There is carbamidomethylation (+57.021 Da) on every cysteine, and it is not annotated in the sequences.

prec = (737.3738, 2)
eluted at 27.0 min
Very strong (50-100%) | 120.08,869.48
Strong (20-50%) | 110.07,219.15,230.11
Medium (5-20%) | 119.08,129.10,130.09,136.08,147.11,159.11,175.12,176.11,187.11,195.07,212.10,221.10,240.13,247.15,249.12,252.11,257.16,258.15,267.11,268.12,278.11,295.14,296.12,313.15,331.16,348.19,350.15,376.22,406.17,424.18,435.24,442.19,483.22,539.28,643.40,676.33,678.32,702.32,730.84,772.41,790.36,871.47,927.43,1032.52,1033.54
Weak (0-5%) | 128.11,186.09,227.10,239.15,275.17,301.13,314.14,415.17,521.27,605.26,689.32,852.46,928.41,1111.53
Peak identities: 175.12 = y1+ +R | 643.40 = y6+ | 869.48 = y8+ +PE | 435.24 = y8++ | 230.11 = b2+ +QT | 331.16 = b3+ +T | 442.19 = b4+ +Q(-17.03) | 605.26 = b5+ +Y | 702.32 = b6+ +P | 257.16 = y2-NH3+ | 852.46 = y8-NH3+ | 212.10 = b2-H2O+ | 313.15 = b3-H2O+ | 314.14 = b3-NH3+ | 424.18 = b4-H2O+ | 483.22 = int(PEANA) | 136.08 = immonium Y
Putative peptide: QTTQ(-17.03)YPEANALVR (0.65); other (0.35)
Observed mass: 1472.733 Da

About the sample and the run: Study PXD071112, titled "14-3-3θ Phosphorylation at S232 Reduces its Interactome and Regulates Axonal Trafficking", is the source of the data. Source organism: Mus musculus. Conditions of this sample: material: cerebral cortex; genotype: 14-3-3θ S232D knock-in; sex: male; time: 3 months of age; extract: anti-14-3-3θ immunoprecipitation. The digest was prepared with trypsin. Fragment spectra were generated by HCD and measured on LTQ Orbitrap Velos.